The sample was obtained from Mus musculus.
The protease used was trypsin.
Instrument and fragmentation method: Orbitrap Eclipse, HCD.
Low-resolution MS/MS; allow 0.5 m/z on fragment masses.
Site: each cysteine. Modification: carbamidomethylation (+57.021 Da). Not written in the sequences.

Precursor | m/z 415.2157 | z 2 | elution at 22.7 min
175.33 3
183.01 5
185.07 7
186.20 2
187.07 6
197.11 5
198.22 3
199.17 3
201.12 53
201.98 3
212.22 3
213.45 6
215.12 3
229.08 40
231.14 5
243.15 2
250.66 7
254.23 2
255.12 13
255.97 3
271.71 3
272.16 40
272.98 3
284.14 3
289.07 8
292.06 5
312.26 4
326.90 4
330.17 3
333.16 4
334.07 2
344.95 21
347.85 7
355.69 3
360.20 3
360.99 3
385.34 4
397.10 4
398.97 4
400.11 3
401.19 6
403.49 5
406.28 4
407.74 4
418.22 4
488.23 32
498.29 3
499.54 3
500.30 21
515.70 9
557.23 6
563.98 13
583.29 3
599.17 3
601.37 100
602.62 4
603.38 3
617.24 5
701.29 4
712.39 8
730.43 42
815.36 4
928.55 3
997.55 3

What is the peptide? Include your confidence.
VETPMPR
Match confidence: confident, 99%

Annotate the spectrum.
201.12,a2
229.08,b2
254.23,y2-18
255.12,y2-17
272.16,y2
312.26,b3-18
330.17,b3
385.34,y3-18
500.30,y4
583.29,y5-18
601.37,y5
712.39,y6-18
730.43,y6

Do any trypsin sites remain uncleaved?
Zero missed sites.

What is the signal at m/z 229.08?
m/z 229.08, ion b2, the first 2 residues (VE), charge 1+.

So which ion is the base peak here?
The peak at m/z 601.37 is y5: the last 5 residues (TPMPR), charge 1+.